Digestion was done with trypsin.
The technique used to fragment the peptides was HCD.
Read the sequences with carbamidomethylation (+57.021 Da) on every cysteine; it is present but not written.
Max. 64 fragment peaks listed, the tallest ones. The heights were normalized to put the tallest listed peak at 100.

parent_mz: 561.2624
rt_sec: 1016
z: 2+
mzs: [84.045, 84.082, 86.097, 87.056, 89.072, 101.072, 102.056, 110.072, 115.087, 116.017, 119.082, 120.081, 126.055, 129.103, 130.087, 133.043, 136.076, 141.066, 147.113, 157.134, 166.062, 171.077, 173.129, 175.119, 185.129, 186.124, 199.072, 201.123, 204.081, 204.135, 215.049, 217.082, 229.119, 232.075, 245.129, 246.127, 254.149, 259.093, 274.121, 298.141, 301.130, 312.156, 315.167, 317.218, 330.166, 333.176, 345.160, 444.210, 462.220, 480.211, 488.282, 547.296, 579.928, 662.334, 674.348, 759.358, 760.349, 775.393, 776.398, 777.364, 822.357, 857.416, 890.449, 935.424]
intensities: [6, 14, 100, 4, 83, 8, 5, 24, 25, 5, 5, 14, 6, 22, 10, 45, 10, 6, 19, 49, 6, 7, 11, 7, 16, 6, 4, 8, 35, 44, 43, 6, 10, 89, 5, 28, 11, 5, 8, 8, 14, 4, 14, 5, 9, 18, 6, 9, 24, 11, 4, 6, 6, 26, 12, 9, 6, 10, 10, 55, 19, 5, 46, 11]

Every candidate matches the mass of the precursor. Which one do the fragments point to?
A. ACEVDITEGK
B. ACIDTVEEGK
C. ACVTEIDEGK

ACIDTVEEGK (B).

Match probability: 99%
Interpreted peaks:
m/z 84.045: immonium E-H2O
m/z 84.082: immonium K-NH3
m/z 86.097: immonium L/I
m/z 102.056: immonium E
m/z 129.103: y1-H2O
m/z 130.087: y1-NH3
m/z 133.043: immonium C(cam)
m/z 147.113: y1
m/z 173.129: int TV-CO
m/z 186.124: y2-H2O
m/z 199.072: int DT-H2O
m/z 201.123: int TV
m/z 204.081: a2
m/z 204.135: y2
m/z 217.082: int DT
m/z 229.119: int ID
m/z 232.075: b2
m/z 246.127: int CI-CO
m/z 259.093: int EE
m/z 274.121: int CI
m/z 312.156: int IDT-H2O
m/z 315.167: y3-H2O
m/z 330.166: int IDT
m/z 333.176: y3
m/z 345.160: b3
m/z 444.210: y4-H2O
m/z 462.220: y4
m/z 662.334: y6
m/z 759.358: y7-H2O
m/z 777.364: y7
m/z 890.449: y8
Probable co-eluting peptide: ALCTGENGIGK, 2+, precursor 560.28. Ions: b2 185.129, y3 317.218, y5 488.282, y7 674.348, y8 775.393, y9 935.424